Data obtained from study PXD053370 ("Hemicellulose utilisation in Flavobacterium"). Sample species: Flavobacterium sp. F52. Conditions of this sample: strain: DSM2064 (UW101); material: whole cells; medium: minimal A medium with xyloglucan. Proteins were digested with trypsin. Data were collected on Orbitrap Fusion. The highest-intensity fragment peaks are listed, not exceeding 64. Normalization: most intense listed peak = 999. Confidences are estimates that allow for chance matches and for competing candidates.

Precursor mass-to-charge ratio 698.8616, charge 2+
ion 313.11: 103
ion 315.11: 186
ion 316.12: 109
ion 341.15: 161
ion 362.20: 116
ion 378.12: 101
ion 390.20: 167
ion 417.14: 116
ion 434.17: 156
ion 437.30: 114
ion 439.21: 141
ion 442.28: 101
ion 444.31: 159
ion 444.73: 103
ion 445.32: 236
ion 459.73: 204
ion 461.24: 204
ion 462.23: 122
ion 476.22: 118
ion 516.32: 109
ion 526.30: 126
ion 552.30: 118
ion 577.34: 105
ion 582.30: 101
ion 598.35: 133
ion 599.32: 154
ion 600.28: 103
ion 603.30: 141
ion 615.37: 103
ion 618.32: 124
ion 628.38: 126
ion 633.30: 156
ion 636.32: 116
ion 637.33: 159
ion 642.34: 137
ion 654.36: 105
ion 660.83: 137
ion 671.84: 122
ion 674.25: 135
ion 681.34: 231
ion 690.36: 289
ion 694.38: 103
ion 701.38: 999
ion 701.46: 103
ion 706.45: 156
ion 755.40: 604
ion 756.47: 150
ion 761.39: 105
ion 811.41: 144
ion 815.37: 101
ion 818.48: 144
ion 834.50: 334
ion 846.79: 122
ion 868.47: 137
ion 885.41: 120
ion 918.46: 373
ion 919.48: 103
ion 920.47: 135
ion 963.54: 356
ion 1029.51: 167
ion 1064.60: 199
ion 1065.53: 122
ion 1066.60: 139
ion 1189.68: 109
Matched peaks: 444.31 y4, 706.45 y6, 834.50 y7, 963.54 y8, 1064.60 y9, 434.17 b4, 315.11 b3-H2O, 417.14 b4-NH3, 674.25 b6-NH3
ID: SNMTEQYVLLAK [fairly high, 90%]
PTMs: none | Elemental formula: C61H101N15O20S | Calculated monoisotopic mass: 1395.7068 Da | Mass error: +1.3 ppm | Explained intensity: 17% | Order not shown by the fragments: S1-M3, Y7-V8, L9-K12